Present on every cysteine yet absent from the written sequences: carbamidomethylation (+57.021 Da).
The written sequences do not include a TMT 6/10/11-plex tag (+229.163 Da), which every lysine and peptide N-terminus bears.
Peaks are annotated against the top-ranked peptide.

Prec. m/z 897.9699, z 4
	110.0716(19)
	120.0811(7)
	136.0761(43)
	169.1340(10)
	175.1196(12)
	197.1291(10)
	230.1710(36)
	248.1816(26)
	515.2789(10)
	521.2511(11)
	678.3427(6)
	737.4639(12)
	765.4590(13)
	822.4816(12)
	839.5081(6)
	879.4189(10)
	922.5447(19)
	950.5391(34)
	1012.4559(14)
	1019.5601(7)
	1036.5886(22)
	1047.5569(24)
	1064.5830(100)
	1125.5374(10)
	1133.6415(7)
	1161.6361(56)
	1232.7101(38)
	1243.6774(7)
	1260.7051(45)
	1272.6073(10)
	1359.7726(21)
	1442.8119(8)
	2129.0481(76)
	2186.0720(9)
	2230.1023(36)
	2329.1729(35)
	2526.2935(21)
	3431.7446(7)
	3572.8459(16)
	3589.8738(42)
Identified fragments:
ion	m/z
y1	175.1196
y4	521.2511
y8	1012.4559
y9	1125.5374
y10	1272.6073
y15	2129.0481
y16	2230.1023
y17	2329.1729
b4	765.4590
b5	822.4816
b6	950.5391
b7	1064.5830
b8	1161.6361
b9	1260.7051
b10	1359.7726
b7-NH3	1047.5569
b9-NH3	1243.6774
b11-H2O	1442.8119
a4	737.4639
a6	922.5447
a7	1036.5886
a8	1133.6415
a9	1232.7101
int PV-CO	169.1340
int PV	197.1291
Imm-H	110.0716
Imm-F	120.0811
intact tag	230.1710
Potential peptides:
1. RELHGQNPVVTPCNKQFLSQFEMQSR (0.99)
Monoisotopic mass: 3587.8495 Da
Precursor mass error: +0.3 ppm
Bond coverage: 13 of 25
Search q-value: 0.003
Protein: Cleavage and polyadenylation specificity factor subunit 6 (CPSF6, Q16630)
Protein positions: 147-172
Measured neutral mass: 3587.850 Da
Order not fixed by the main ion series: R1-H4, P12-Q16, S19-E22, M23-S25

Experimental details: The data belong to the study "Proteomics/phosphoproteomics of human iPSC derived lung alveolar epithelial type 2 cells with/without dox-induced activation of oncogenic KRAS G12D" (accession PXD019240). In terms of species, the sample is from Homo sapiens. The sample: strain: iPSC line with NKX2-1 GFP and SFTPC tdTomato reporters; material: iPSC-derived alveolar epithelial type 2 cells; genotype: doxycycline-inducible KRAS G12D in AAVS1; extract: whole proteome; tmt mix: doxycycline vs vehicle. Enzyme: trypsin. The experiment used Q Exactive HF-X as its mass spectrometer. These are deconvoluted peaks, so an ion of higher charge, the precursor included, can appear at its 1+ m/z.